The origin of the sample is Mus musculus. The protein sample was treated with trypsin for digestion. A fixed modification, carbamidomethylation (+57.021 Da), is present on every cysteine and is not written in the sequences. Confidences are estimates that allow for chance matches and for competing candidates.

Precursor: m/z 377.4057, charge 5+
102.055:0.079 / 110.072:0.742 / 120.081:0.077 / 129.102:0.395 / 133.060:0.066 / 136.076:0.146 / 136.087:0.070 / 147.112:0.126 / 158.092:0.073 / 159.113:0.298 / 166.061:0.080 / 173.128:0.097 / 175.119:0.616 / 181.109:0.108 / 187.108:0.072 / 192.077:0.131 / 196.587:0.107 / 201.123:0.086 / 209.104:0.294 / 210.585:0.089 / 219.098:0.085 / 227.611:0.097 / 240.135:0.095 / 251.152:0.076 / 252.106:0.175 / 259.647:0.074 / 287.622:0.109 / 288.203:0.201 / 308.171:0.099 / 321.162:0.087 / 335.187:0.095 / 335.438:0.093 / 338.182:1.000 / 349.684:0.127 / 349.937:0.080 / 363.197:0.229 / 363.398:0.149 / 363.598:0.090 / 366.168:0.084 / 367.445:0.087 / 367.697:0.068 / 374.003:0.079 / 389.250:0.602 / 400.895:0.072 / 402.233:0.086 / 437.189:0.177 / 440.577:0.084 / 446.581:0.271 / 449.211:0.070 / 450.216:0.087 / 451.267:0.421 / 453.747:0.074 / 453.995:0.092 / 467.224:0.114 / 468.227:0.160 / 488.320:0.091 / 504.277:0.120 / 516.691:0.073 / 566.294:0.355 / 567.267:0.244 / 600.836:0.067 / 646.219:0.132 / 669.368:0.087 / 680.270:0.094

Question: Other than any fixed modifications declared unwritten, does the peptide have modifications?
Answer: Nope.

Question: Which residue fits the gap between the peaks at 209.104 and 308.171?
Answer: Delta = 99.067; match: valine (V) (residue mass 99.068).

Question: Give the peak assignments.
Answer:
Imm-E	102.055
Imm-H	110.072
y(1)-NH3	158.092
y(1)	175.119
a(2)	181.109
b(2)	209.104
y(2)	288.203
b(3)	308.171
int(HVT)	338.182
y(15)⁵⁺	363.197
y(15)⁵⁺ isotope	363.398
y(15)⁵⁺ 2nd isotope	363.598
precursor-NH3⁵⁺	374.003
y(3)	389.250
y(10)³⁺	400.895
y(11)³⁺	446.581
y(4)	488.320
y(10)²⁺	600.836
y(11)²⁺	669.368

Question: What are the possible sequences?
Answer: AHVTHHSRPEDKVTLR
Match confidence: near certain, 99%